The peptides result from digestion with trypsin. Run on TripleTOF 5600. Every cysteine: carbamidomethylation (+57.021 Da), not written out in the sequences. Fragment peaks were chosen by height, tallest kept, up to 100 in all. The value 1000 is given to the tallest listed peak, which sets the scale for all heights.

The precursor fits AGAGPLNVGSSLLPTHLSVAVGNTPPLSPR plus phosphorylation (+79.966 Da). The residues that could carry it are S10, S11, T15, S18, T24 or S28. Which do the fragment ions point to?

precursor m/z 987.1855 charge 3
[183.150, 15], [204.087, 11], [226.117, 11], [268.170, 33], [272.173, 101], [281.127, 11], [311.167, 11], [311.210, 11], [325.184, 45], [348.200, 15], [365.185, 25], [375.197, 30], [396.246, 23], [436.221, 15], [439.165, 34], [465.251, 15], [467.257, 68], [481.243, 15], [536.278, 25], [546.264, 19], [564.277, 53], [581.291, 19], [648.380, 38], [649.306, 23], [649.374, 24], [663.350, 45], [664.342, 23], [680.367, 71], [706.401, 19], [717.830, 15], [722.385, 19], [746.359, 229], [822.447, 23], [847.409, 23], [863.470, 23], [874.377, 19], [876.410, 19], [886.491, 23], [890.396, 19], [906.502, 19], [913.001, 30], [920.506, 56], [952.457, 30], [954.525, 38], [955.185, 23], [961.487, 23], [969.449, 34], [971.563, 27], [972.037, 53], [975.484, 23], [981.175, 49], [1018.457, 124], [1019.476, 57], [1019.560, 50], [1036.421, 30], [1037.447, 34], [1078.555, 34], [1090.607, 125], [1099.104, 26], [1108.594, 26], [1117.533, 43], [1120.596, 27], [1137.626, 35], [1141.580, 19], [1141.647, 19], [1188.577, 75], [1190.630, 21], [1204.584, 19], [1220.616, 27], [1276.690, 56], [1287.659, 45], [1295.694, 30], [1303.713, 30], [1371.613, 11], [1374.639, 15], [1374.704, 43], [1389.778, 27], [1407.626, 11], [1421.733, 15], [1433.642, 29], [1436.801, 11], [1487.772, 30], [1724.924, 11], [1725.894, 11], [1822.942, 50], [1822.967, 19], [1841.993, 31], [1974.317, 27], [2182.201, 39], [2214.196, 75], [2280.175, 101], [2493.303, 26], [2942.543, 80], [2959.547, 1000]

Modified at S28: AGAGPLNVGSSLLPTHLSVAVGNTPPLS[+79.9663]PR. The modification must be on S28, not on T24, to fit y3 at 439.165, y6 at 746.359 and b24 at 2214.196. S28 fits y6 at 746.359, y9 at 1018.457 and y11 at 1188.577; the alternative, S18, fails to. Placement on S28 fits y6 at 746.359, y9 at 1018.457 and y11 at 1188.577; placement on T15 does not.

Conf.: 99%
Annotation:
m/z 272.173: y2
m/z 439.165: y3
m/z 467.257: b6
m/z 564.277: b7-NH3
m/z 648.380: y6-H3PO4
m/z 649.306: y5
m/z 663.350: b8-NH3
m/z 680.367: b8
m/z 746.359: y6
m/z 847.409: y7
m/z 863.470: y8-H3PO4
m/z 886.491: b19 2+
m/z 913.001: b20-H2O 2+
m/z 920.506: y9-H3PO4
m/z 954.525: prec-H3PO4 3+
m/z 981.175: prec-H2O 3+
m/z 1018.457: y9
m/z 1019.560: y10-H3PO4
m/z 1090.607: y11-H3PO4
m/z 1099.104: b24-NH3 2+
m/z 1117.533: y10
m/z 1120.596: b13-NH3
m/z 1137.626: b13
m/z 1188.577: y11
m/z 1276.690: y13-H3PO4
m/z 1287.659: y12
m/z 1295.694: b28-H3PO4 2+
m/z 1303.713: y25 2+
m/z 1374.704: y13
m/z 1389.778: y14-H3PO4
m/z 1487.772: y14
m/z 1724.924: y17-H3PO4
m/z 1725.894: y16
m/z 1822.942: y17
m/z 2182.201: y22-H3PO4
m/z 2214.196: b24
m/z 2280.175: y22
m/z 2493.303: y24
m/z 2959.547: prec